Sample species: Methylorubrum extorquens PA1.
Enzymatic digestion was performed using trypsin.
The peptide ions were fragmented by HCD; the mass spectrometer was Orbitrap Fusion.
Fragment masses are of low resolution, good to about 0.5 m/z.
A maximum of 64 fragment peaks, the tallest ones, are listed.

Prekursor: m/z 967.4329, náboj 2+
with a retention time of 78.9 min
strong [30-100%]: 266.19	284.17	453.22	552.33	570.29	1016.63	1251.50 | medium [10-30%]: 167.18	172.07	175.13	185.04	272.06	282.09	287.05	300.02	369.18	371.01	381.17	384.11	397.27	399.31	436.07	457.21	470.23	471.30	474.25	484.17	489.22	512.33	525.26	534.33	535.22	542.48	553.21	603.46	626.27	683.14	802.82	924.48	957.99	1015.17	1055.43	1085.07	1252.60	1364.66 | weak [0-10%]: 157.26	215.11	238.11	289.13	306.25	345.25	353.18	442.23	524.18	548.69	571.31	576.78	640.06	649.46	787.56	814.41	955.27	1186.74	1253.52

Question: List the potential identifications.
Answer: (+43.01)-QDPSVIPVMC(+57.02)C(+57.02)DTVNR
Probability: 0.90

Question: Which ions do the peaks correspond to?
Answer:
mz,ion
157.26,y1-H2O
172.07,b1
175.13,y1
287.05,b2
289.13,y2
384.11,b3
453.22,b4-H2O
471.30,y4-H2O or b4
489.22,y4
552.33,b5-H2O
570.29,b5
571.31,b5 isotope
626.27,y10++
924.48,y7
1055.43,y8
1251.50,y10
1252.60,y10 isotope
1364.66,y11

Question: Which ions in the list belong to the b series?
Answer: b1, b2, b3 and b5.

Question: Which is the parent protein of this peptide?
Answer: Putative PQQ-linked dehydrogenase (TK0001_4166, A0A2N9ATZ4), residues 120 to 135; the same sequence is also encoded elsewhere (other genes: 2).

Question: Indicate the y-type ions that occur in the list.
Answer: y1, y2, y4, y7, y8, y10 and y11.